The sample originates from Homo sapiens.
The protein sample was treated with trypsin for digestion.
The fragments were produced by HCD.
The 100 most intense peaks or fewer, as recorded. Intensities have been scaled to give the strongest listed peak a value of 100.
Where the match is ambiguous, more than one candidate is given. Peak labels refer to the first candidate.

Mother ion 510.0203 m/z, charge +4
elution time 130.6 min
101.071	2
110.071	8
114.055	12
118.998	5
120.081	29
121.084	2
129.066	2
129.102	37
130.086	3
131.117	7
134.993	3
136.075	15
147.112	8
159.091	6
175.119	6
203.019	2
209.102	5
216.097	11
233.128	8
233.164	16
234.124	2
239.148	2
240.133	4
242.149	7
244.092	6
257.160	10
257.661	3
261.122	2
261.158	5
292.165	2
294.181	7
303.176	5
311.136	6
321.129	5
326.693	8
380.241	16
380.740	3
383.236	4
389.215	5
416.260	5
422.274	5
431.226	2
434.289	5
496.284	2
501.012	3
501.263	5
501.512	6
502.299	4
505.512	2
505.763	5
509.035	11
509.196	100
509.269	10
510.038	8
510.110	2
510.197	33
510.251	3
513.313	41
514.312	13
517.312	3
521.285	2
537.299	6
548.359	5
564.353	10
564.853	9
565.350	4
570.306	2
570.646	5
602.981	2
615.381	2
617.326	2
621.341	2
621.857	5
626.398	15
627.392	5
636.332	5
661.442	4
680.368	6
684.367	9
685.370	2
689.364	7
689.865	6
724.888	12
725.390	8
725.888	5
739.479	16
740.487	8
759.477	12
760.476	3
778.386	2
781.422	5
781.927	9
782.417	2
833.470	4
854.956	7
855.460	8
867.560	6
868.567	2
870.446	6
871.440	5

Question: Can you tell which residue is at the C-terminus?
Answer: That is lysine (K).

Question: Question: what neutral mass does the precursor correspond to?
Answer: 2036.052 Da, the result of (m/z minus 1.00728) times 4.

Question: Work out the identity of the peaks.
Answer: 110.071 imm H; 114.055 b1; 120.081 imm F; 121.084 imm F M+1; 129.102 y1-18; 130.086 y1-17; 147.112 y1; 159.091 imm W; 294.181 y2; 311.136 b3-18; 422.274 y3; 505.512 p-18^4+; 505.763 p-17^4+; 521.285 y12^3+; 537.299 y4; 570.306 y13^3+; 684.367 y5; 685.370 y5 M+1; 689.364 y10^2+; 689.865 y10^2+ M+1; 724.888 y11^2+; 725.390 y11^2+ M+1; 725.888 y11^2+ M+2; 781.422 y12^2+; 854.956 y13^2+; 855.460 y13^2+ M+1; 870.446 y6

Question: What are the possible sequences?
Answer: (+42.01)-ATNFLAHEKIWFDKFK
Probability correct: 0.99
Lower-ranked matches: n/a
Likely interfering peptide: LQKFYIDPYKLLPLQR (4+, m/z 509.55): 175.119 y1; 242.149 b2; 303.176 y2; 416.260 y3; 513.313 y4; 517.312 b4; 626.398 y5; 680.368 b5; 739.479 y6